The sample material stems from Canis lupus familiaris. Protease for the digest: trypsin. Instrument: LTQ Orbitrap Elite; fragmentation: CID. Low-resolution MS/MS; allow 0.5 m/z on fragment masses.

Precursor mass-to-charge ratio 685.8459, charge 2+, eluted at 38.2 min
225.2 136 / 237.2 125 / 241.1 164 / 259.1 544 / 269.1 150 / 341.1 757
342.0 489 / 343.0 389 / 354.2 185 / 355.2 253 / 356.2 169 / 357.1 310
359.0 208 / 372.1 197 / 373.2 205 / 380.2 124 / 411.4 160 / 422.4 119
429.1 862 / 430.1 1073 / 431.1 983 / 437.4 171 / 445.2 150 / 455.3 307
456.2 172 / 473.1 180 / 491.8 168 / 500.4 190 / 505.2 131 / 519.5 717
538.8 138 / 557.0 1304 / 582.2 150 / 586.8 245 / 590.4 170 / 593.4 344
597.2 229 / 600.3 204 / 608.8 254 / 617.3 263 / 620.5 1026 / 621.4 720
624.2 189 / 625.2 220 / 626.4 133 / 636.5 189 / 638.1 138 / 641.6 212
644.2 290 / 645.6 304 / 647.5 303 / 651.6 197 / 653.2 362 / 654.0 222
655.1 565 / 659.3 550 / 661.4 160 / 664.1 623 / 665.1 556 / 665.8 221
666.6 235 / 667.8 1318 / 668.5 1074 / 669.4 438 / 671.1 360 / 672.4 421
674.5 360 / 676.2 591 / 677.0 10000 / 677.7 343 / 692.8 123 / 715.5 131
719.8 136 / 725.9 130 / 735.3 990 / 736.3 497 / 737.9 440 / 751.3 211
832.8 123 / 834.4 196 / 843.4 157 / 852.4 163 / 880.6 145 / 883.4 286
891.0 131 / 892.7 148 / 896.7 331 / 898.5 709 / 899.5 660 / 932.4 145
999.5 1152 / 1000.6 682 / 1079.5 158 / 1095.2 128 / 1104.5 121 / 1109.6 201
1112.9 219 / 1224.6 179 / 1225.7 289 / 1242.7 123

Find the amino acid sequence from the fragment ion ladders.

The neutral mass is 1369.677 Da for the 2+ precursor at m/z 685.8459.

With water plus a proton (19.018) as the starting point, the y ladder from the C-terminus reads:
y ion 519.5: +500.5 = a gap of unknown composition
y ion 620.5: +101.0 = T
y ion 735.3: +114.8 = D
y ion 898.5: +163.2 = Y
y ion 999.5: +101.0 = T
How far from the last y ion to MH+? 371.2 = a gap of unknown composition

The b ladder begins at 1.007 (a proton) and is read from the N-terminus:
b2 259.1: +258.1 = maybe E + E
b ion 751.3: +492.2 = a gap of unknown composition

From b 259.1, y 999.5 and the neutral mass: 113.1 = L/I

These singly charged ions give only part of the sequence: (258.1 Da)LTYDT(500.5 Da). Mass does not tell L from I, so L stands for either.

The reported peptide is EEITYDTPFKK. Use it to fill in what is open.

Gap 258.1 -> EE (258.085)
Gap 500.5 -> PFKK (500.311)
Calculated mass 1369.677 Da; observed 1369.677 Da.

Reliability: 99%
Fragment assignments:
- 519.5: y4+
- 620.5: y5+
- 735.3: y6+
- 898.5: y7+
- 999.5: y8+
- 557.0: y9++
- 259.1: b2+
- 751.3: b6+
- 455.3: b4-H2O+
- 677.0: p-H2O++
- 736.3: y6+ isotope
- 1000.6: y8+ isotope